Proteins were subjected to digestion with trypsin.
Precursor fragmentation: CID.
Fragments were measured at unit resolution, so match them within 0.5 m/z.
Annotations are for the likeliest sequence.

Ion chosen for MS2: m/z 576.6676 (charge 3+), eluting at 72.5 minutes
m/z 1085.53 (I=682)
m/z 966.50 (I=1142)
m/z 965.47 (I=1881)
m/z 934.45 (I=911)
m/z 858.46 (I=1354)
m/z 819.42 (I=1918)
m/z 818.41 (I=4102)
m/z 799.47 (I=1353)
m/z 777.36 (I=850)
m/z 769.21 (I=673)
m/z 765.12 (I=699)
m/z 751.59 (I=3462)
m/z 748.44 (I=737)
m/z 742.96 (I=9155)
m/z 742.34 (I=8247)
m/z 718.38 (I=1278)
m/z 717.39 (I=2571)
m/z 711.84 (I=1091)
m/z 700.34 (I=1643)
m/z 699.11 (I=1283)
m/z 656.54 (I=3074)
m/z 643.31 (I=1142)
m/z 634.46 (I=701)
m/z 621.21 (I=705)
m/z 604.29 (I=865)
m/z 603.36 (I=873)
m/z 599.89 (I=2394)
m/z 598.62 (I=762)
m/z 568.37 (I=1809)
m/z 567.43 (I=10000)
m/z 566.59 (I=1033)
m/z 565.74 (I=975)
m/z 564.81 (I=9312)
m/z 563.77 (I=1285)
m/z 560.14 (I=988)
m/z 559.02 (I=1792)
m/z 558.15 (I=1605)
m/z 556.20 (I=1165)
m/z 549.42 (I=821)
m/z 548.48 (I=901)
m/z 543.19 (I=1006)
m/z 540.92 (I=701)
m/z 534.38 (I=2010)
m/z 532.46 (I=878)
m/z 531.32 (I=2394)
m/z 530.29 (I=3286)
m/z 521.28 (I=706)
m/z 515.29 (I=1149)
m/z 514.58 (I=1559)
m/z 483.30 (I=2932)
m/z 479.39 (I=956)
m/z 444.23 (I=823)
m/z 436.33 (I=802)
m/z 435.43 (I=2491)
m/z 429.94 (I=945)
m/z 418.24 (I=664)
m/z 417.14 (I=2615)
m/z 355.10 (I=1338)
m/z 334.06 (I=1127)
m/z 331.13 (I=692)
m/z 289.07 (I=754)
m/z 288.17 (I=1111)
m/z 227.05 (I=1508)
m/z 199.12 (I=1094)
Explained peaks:
ion	m/z
a2	199.12
b2	227.05
y2	288.17
y3	417.14
y3 iso1	418.24
y8++	429.94
y4	530.29
b12-H2O++	534.38
b12++	543.19
b13++	599.89
y13-H2O++	634.46
y5 or y13++	643.31
b14++	656.54
y6	700.34
y15-H2O++	742.34
y15++	751.59
b16++	777.36
b8	799.47
y8	858.46
b12	1085.53
Sequence: LISEATAIAGTGLIELR
Match confidence: 99%
Not ruled out: none
Intensity explained: 32%
Cleavages seen: 9 of 16
Measured neutral mass: 1726.981 Da
Order not shown by the fragments: S3-I8, G10-T11